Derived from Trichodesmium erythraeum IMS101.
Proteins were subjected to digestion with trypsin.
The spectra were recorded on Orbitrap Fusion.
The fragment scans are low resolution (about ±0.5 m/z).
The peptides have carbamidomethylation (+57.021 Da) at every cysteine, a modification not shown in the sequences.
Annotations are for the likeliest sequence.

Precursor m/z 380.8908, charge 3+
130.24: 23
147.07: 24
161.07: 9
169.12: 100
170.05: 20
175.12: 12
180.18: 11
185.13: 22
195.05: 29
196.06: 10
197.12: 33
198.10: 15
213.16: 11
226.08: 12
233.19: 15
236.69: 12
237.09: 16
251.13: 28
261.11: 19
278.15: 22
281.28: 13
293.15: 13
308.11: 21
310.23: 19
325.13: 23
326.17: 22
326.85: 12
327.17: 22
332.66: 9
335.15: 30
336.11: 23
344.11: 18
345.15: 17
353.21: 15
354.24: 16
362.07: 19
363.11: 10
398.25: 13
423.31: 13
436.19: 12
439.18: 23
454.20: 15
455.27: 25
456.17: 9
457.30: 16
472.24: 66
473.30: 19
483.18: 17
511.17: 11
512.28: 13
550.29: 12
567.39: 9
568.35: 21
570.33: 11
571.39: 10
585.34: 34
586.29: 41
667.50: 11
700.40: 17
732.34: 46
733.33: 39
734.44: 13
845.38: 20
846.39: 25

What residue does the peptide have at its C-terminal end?
That is lysine (K).

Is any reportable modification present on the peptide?
None.

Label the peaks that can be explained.
147.07 y(1) +K; 278.15 y(2) +M; 335.15 y(3) +G; 472.24 y(4) +H; 585.34 y(5) +I; 293.15 y(5)++; 732.34 y(6) +F; 845.38 y(7) +L; 197.12 b(2) +VP; 261.11 y(2)-NH3; 454.20 y(4)-H2O; 169.12 a(2); 423.31 y(7)++ or b(8)-H2O++; 473.30 y(4) isotope

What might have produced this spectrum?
{"VPVLFIHGMK": 0.99}